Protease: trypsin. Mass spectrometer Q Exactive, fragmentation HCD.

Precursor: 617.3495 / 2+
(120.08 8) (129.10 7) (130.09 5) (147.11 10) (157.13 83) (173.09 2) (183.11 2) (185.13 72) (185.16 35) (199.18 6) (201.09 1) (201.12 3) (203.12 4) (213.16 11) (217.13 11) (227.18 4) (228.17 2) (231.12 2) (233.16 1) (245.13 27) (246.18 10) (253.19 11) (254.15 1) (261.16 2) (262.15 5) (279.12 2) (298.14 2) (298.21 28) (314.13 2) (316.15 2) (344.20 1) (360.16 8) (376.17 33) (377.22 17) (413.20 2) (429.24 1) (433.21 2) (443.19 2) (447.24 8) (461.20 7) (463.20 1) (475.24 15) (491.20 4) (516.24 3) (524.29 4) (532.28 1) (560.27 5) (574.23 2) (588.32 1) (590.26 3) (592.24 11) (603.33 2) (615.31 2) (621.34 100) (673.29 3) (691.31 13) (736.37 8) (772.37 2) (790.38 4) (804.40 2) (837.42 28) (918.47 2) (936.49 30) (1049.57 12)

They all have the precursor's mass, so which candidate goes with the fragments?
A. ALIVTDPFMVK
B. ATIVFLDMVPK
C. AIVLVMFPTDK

A
For the b and y ions, the match counts are 11 for A, 2 for B and 4 for C.

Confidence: secure, 99%
Labelled peaks:
147.11: y1
246.18: y2
377.22: y3
524.29: y4
621.34: y5
736.37: y6
837.42: y7
936.49: y8
1049.57: y9
185.13: b2
298.21: b3
129.10: y1-H2O
130.09: y1-NH3
228.17: y2-H2O
918.47: y8-H2O
157.13: a2
183.11: internal VT-H2O
185.16: internal IV-CO
199.18: internal LI-CO
201.12: internal VT
203.12: internal MV-CO
213.16: internal IV
217.13: internal PF-CO
227.18: internal LI
231.12: internal MV
245.13: internal PF
279.12: internal FM
298.14: internal VTD-H2O
314.13: internal TDP
316.15: internal VTD
360.16: internal DPF
376.17: internal PFM
413.20: internal VTDP
461.20: internal TDPF
475.24: internal PFMV
491.20: internal DPFM
120.08: F immonium